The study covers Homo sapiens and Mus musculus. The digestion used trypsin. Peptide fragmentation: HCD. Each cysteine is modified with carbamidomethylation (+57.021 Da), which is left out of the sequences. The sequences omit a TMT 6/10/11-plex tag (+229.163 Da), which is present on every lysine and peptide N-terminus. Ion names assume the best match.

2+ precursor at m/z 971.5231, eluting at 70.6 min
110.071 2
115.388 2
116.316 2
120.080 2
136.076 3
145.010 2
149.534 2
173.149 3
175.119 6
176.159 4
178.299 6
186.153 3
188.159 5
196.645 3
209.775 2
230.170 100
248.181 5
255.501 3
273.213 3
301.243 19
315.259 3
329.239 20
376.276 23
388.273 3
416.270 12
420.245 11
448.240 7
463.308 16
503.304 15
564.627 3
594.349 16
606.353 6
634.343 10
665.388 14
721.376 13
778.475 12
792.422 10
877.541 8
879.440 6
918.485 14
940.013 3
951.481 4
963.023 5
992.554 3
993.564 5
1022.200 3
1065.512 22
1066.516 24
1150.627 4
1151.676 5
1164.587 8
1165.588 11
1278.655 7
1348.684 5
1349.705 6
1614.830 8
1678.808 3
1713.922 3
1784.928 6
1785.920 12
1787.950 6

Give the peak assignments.
376.28 (y1 +K); 463.31 (y2 +S); 594.35 (y3 +M); 665.39 (y4 +A); 778.48 (y5 +L); 877.54 (y6 +V); 992.55 (y7 +D); 1150.63 (y9 +SA); 329.24 (b1 +V); 416.27 (b2 +S); 503.30 (b3 +S); 634.34 (b4 +M); 721.38 (b5 +S); 792.42 (b6 +A); 879.44 (b7 +S); 1065.51 (b9 +AD); 1164.59 (b10 +V); 1348.68 (b12 +LA); 301.24 (a1); 388.27 (a2); 606.35 (a4); 963.02 (p-NH3 2+); 230.17 (intact tag); 1066.52 (b9 isotope); 1165.59 (b10 isotope)

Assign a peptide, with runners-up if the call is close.
VSSMSASADVLAMSK
Conf.: almost certain, 99%
Competing matches: nothing close

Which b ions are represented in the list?
b1, b2, b3, b4, b5, b6, b7, b9, b10 and b12.

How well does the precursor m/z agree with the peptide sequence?
Theoretical m/z = 971.5231, thus error = 0.0 ppm.